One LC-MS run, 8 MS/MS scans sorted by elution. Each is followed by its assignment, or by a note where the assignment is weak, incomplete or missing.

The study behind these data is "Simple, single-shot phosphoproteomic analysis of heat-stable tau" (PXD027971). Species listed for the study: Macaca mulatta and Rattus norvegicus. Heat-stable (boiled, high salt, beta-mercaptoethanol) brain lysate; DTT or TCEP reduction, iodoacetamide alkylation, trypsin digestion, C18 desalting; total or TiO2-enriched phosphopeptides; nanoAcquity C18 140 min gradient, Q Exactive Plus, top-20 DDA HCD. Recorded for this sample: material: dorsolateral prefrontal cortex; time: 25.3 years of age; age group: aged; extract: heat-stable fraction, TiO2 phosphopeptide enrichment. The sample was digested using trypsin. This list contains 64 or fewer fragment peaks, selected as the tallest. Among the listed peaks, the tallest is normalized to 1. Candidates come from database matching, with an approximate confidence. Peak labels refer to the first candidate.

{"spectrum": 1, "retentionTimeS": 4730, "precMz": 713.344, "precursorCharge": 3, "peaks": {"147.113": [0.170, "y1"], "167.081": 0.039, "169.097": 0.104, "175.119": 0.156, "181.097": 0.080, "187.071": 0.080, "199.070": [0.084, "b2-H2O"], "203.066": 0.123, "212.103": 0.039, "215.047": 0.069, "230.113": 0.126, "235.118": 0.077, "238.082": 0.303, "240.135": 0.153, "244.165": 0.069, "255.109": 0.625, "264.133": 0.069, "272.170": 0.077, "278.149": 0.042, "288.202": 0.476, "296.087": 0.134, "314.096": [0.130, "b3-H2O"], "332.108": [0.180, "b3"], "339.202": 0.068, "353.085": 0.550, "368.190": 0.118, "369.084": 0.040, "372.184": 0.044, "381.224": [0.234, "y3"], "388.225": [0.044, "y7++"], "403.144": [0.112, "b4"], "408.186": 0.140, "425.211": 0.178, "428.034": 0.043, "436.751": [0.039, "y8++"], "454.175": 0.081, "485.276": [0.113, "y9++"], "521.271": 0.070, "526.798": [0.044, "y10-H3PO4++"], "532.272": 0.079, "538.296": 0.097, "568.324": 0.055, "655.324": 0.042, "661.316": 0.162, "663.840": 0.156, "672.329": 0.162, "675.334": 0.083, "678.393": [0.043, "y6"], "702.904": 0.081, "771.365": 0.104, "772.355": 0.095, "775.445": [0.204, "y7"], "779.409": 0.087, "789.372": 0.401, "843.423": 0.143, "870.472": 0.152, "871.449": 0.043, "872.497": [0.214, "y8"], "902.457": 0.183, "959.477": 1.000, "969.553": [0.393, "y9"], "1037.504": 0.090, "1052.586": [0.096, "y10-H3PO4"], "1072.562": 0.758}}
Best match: [Acetyl]-SSDASQGVITT[Phospho]PPPPSIPHK
Certainty: 90%
Matched intensity: 20%
Neutral mass: 2137.010 Da

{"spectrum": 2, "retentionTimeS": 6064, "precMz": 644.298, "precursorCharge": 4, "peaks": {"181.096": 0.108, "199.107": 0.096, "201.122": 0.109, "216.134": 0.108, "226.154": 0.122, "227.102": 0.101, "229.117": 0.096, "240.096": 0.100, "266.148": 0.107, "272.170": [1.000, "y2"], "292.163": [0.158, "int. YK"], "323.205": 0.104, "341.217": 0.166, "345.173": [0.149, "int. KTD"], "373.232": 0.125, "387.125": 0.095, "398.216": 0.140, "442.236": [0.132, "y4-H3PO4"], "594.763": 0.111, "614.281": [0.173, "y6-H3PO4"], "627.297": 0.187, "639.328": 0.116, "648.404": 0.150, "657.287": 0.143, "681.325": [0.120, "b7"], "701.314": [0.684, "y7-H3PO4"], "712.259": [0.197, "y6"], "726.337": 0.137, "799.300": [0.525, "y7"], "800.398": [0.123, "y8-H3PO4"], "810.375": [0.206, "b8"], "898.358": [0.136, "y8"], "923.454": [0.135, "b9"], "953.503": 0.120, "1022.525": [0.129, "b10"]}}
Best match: AKTDHGAEIVYKS[Phospho]PVVSGDTS[Phospho]PR
Certainty: 85%
Also possible: another sequence or form [15%]
Matched intensity: 60%
Neutral mass: 2573.163 Da

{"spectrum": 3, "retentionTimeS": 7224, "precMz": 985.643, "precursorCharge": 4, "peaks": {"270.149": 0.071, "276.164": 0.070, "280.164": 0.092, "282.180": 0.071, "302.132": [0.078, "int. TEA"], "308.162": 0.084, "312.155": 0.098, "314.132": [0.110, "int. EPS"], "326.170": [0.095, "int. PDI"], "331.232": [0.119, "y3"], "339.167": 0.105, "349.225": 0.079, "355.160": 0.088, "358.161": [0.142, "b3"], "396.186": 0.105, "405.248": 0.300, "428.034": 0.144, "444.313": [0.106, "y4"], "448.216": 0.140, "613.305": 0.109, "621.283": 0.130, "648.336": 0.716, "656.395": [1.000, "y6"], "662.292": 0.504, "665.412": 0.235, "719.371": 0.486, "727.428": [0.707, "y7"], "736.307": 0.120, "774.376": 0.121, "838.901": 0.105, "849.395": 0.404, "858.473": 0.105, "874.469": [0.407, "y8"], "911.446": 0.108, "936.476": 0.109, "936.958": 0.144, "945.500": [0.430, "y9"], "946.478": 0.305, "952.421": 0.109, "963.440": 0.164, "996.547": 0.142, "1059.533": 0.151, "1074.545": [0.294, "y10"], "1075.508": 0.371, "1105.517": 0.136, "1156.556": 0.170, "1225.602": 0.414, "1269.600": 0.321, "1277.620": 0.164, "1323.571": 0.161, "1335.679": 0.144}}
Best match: IDEPST[Phospho]PYHSMMGDDEDAC[Carbamidomethyl]SDTETTEAM[Oxidation]APDILAK
Certainty: 20%
Also possible: IDEPSTPYHS[Phospho]MMGDDEDAC[Carbamidomethyl]SDTETTEAM[Oxidation]APDILAK [10%]; IDEPS[Phospho]TPYHSMMGDDEDAC[Carbamidomethyl]SDTETTEAM[Oxidation]APDILAK [10%]; IDEPSTPYHSMMGDDEDAC[Carbamidomethyl]S[Phospho]DTETTEAM[Oxidation]APDILAK [5%]; another sequence or form [55%]
The peaks do not settle the modification site.
Neutral mass: 3938.543 Da

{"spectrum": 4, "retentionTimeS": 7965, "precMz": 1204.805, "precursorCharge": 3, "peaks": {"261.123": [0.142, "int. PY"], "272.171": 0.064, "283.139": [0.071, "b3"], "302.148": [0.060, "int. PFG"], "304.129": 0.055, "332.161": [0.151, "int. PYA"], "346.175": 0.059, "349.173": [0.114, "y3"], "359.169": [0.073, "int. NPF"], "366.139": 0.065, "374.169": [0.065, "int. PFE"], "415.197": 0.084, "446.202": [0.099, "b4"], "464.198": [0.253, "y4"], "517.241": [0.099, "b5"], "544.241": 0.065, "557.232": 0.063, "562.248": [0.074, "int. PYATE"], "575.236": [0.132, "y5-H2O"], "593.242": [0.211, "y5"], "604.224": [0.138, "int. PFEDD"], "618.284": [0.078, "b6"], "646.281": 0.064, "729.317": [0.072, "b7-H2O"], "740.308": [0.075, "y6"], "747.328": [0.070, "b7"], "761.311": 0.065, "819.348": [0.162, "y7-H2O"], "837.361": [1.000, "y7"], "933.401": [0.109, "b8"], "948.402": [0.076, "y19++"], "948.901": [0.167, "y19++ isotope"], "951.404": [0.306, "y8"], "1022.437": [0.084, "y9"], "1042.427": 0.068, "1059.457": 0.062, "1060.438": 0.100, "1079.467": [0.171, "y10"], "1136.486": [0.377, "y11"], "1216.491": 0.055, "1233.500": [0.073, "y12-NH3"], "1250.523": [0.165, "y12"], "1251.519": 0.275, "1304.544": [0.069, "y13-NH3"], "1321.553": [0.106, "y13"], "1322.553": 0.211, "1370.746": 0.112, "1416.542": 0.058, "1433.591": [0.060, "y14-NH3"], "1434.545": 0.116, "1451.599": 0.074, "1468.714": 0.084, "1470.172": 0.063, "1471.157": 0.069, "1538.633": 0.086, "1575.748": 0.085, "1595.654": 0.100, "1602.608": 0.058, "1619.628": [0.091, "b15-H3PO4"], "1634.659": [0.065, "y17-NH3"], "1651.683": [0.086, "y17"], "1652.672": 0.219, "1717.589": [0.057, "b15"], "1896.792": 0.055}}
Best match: GQPYATEWSDDES[Phospho]GNPFGGSEANGGANPFEDDSK
Certainty: 50%
Also possible: GQPYATEWS[Phospho]DDESGNPFGGSEANGGANPFEDDSK [50%]
The peaks do not settle the modification site.
Protein: Protein kinase C and casein kinase substrate in neurons protein 1 (PACSIN1, G7MRS0)
Neutral mass: 3611.393 Da

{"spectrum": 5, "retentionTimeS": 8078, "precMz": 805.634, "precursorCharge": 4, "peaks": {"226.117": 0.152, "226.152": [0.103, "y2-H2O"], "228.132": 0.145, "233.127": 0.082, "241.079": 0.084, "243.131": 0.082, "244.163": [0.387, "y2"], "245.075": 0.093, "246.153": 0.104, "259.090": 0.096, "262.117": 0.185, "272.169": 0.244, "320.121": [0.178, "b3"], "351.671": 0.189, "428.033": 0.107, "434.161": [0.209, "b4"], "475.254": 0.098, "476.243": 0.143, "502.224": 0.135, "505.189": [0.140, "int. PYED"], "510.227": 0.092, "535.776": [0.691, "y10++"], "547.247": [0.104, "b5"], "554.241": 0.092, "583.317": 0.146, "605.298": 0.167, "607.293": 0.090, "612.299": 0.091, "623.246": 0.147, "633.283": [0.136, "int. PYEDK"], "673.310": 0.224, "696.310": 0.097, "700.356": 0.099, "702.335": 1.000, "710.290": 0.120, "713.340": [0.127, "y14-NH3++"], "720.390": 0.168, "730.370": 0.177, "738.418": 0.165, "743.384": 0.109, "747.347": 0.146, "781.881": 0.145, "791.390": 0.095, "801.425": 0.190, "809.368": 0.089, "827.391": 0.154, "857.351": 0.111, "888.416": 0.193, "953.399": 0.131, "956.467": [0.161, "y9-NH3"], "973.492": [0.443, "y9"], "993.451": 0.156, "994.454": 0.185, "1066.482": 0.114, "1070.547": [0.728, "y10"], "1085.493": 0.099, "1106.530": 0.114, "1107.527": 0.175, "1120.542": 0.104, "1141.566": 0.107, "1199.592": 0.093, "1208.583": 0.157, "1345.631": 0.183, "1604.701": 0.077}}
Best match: DGFNIEEPYEDKPDKTAEAPPSEAMTLPK
Certainty: 60%
Also possible: another sequence or form [40%]
Neutral mass: 3218.507 Da

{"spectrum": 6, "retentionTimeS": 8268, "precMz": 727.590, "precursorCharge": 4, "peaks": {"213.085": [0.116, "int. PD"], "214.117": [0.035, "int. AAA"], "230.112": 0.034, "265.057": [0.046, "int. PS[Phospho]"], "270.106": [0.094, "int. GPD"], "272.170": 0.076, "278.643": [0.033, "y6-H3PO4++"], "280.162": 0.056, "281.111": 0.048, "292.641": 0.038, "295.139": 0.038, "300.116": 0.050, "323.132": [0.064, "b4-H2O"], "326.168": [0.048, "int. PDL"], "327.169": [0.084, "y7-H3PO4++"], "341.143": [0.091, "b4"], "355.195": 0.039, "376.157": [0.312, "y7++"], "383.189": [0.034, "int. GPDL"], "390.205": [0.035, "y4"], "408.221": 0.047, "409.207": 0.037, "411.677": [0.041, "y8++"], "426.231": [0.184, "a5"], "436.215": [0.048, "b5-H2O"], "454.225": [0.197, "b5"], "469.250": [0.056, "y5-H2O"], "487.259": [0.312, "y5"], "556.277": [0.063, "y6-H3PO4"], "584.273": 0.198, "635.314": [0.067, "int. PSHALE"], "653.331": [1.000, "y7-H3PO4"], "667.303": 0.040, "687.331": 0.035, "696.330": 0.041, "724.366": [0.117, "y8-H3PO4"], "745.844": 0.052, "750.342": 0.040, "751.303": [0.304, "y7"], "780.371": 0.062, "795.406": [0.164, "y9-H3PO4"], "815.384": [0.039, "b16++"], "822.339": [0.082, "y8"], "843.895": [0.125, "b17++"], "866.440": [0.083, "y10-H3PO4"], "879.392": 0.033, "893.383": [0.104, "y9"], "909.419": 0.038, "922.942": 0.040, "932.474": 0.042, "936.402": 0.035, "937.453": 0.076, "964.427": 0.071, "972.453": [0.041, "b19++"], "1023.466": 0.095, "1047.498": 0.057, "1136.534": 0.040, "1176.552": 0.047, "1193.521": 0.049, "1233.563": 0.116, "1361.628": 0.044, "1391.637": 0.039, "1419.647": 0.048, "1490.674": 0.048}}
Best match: AGPDLPSLPSHALEDEGWAAAAPS[Phospho]PGSAR
Certainty: 90%
Matched intensity: 68%
Protein: CDC42 effector protein 4 (CDC42EP4, F7F354)
Neutral mass: 2906.331 Da

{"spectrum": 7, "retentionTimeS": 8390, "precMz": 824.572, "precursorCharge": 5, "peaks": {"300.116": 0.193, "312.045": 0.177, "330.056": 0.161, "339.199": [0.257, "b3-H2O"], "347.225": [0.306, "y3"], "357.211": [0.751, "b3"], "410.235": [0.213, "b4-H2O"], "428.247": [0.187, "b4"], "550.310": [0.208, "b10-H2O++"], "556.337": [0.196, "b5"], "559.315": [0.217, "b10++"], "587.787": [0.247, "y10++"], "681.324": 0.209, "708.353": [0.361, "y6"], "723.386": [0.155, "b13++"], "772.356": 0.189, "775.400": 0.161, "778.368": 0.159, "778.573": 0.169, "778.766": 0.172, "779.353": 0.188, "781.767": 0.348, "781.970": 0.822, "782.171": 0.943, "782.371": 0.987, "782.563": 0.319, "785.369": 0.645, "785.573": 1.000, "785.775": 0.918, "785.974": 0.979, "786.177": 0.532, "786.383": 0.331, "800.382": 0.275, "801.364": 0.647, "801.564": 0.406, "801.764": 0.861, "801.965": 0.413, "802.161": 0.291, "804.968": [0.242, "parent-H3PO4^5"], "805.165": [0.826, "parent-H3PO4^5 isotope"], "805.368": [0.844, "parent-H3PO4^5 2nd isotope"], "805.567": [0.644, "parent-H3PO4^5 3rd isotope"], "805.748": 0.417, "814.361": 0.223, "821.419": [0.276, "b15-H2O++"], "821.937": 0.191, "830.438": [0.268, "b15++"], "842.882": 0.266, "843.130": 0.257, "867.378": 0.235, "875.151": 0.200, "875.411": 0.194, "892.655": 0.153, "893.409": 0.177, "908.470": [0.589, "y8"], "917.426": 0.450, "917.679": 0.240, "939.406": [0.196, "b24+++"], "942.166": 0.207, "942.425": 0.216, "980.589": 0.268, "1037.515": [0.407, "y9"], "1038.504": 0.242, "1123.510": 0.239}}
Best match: EKVAKPDLVHQEAVDKEES[Phospho]YES[Phospho]SGEHESLTMESLK
Certainty: 25%
Also possible: EKVAKPDLVHQEAVDKEES[Phospho]YESS[Phospho]GEHESLTMESLK [20%]; EKVAKPDLVHQEAVDKEESYES[Phospho]S[Phospho]GEHESLTMESLK [15%]; EKVAKPDLVHQEAVDKEES[Phospho]Y[Phospho]ESSGEHESLTMESLK [10%]; another sequence or form [30%]
The peaks do not settle the modification site.
Neutral mass: 4117.824 Da

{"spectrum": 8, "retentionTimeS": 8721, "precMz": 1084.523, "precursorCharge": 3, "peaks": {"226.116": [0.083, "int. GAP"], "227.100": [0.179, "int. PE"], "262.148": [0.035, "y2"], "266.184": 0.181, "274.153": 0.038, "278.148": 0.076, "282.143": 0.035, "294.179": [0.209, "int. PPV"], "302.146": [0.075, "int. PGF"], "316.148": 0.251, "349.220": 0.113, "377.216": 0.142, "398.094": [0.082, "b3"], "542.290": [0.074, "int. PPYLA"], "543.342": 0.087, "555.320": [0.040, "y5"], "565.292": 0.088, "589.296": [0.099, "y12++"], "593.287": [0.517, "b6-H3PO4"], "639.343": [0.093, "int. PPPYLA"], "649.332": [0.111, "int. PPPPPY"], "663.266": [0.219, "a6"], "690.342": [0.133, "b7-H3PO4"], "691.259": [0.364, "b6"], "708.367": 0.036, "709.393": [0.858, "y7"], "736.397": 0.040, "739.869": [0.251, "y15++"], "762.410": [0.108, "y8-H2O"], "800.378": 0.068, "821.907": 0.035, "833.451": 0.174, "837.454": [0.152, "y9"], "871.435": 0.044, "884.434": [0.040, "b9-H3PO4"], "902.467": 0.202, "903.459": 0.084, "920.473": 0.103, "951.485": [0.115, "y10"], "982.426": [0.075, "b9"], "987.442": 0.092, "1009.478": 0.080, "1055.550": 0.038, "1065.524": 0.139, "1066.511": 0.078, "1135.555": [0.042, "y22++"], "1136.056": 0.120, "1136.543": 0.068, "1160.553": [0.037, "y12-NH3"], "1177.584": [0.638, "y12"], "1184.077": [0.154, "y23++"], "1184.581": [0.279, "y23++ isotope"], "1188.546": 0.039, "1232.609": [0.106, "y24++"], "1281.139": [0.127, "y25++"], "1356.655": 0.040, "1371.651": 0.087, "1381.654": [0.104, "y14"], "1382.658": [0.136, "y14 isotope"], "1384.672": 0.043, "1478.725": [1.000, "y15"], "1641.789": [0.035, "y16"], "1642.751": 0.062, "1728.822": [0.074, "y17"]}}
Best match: S[Phospho]ETPPVPPPPPYLASYPGFPENGAPGPPVSR
Certainty: 55%
Also possible: SET[Phospho]PPVPPPPPYLASYPGFPENGAPGPPVSR [35%]
The peaks do not settle the modification site.
Protein: Protein PRRC2A (PRRC2A, Q5TM26)
Neutral mass: 3250.547 Da